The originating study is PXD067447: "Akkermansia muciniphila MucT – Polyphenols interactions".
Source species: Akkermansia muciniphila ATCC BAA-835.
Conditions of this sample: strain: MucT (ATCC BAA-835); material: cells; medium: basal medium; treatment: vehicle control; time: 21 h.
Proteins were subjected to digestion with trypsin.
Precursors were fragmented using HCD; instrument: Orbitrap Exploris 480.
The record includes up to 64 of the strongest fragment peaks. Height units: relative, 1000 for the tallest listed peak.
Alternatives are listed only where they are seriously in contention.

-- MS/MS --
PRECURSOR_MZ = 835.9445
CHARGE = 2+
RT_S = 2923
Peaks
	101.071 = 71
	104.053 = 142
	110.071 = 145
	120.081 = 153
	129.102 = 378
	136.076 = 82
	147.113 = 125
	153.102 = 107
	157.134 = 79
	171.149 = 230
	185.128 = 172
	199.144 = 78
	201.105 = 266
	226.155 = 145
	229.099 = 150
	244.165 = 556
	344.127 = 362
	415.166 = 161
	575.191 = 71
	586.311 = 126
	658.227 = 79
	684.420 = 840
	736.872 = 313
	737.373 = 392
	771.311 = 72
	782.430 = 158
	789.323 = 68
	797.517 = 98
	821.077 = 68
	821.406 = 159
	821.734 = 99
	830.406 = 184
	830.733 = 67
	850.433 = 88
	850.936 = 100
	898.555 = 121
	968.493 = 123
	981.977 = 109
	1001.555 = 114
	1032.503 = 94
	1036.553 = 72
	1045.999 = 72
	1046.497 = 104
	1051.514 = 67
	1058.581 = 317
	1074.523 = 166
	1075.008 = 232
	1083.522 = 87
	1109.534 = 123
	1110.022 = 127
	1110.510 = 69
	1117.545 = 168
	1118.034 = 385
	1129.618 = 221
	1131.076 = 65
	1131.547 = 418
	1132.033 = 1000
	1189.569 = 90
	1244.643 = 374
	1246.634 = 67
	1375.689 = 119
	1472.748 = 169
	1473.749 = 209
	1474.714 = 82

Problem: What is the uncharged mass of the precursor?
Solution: Multiplying (m/z − 1.00728) by 2 gives a neutral mass of 1669.874 Da.

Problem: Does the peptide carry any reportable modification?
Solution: Nope.

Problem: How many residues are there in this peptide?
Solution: Length: 15 residues.

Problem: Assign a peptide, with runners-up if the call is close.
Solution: VVPMDAGCTIPWRLI
Certainty: 0.99
Lower-ranked matches: none

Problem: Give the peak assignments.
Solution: 104.053 is imm M | 171.149 is a2 | 199.144 is b2 | 344.127 is int PMD | 415.166 is int PMDA | 575.191 is int PMDAGC | 684.420 is y5 | 736.872 is y13^2+ | 737.373 is y13^2+ 13C | 898.555 is y7 | 1001.555 is y8 | 1058.581 is y9 | 1129.618 is y10 | 1244.643 is y11 | 1375.689 is y12 | 1472.748 is y13 | 1473.749 is y13 13C

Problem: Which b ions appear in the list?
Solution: b2.

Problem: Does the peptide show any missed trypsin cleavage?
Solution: The peptide has 1, after R13.

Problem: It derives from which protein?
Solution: Dihydroorotase (pyrC, B2UP66), residues 319 to 333.

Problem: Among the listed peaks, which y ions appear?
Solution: y5, y7, y8, y9, y10, y11, y12 and y13.